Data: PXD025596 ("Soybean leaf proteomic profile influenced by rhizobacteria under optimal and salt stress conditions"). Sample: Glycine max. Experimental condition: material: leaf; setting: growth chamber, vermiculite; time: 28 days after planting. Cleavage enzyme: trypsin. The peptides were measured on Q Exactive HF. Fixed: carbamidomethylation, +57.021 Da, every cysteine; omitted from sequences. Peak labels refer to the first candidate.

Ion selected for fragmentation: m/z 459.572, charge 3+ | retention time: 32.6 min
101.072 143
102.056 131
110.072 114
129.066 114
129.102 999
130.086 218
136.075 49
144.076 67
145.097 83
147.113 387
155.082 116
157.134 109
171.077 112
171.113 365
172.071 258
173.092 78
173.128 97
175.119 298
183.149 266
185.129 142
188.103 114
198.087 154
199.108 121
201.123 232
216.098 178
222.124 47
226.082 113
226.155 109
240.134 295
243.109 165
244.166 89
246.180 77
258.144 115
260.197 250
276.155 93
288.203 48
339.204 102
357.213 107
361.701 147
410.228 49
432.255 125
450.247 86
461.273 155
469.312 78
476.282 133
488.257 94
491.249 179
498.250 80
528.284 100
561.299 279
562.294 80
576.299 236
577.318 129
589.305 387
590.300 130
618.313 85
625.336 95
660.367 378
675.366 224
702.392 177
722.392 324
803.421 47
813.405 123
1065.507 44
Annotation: 129.102 (y1-H2O+), 130.086 (y1-NH3+), 147.113 (y1+), 171.113 (a2+), 199.108 (b2+), 476.282 (y4+), 1065.507 (y10+)
Shortlist:
1) TPIATDSNTSNKK - 0.90
Mods: none
Formula: C56H97N17O23
Bond coverage: 4 of 12
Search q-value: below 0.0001
Organism: Glycine max
Observed mass: 1375.694 Da
Order not fixed by the main ion series: T1-P2, A4-T9, S10-K12